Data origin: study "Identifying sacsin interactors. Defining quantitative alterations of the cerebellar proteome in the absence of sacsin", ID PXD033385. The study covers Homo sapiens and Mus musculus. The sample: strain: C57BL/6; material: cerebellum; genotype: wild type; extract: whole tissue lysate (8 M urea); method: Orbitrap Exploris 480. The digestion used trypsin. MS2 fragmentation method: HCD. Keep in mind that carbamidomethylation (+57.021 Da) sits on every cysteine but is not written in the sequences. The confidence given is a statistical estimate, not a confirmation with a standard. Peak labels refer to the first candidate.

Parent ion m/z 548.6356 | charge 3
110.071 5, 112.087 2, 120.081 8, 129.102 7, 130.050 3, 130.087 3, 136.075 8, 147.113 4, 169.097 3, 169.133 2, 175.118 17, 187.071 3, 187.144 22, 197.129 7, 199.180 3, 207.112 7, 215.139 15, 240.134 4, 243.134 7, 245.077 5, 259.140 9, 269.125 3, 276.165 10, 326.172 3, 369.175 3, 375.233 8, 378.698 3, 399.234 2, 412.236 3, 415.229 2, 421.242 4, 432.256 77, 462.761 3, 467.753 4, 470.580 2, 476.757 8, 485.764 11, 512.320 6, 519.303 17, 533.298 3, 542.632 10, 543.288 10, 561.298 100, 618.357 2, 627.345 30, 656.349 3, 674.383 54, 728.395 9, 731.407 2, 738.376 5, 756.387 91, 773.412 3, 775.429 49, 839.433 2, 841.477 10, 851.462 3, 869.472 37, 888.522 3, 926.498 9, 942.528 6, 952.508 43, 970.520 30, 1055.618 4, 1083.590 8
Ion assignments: 175.118 y(1) +R; 276.165 y(2) +T; 375.233 y(3) +V; 432.256 y(4) +G; 561.298 y(5) +E; 674.383 y(6) +L; 775.429 y(7) +T; 888.522 y(8) +L; 399.234 b(3) +ERL; 512.320 b(4) +L; 627.345 b(5) +D; 756.387 b(6) +E; 378.698 b(6)^2; 869.472 b(7) +L; 970.520 b(8) +T; 485.764 b(8)^2; 259.140 y(2)-17; 415.229 y(4)-17; 543.288 y(5)-18; 269.125 b(2)-17; 738.376 b(6)-18; 851.462 b(7)-18; 952.508 b(8)-18; 476.757 b(8)-18^2; 533.298 b(9)-18^2; 728.395 a(6); 841.477 a(7); 942.528 a(8); 542.632 p-18^3; 187.071 int(EG); 187.144 int(LT-28); 197.129 int(LT-18); 215.139 int(LT); 243.134 int(EL); 245.077 int(DE); 112.087 imm(R-17)
Top candidate: ERLLDELTLEGVTR 99%
Mods: none | Molecular formula: C70H122N20O25 | Share of listed intensity explained: 85% | Backbone bonds with an ion: 11 of 13 | Protein match: NAD-dependent protein deacetylase sirtuin-2 (Sirt2, Q8VDQ8) | Organism: Mus musculus | Observed mass: 1642.885 Da | Order taken from the database: E1-L3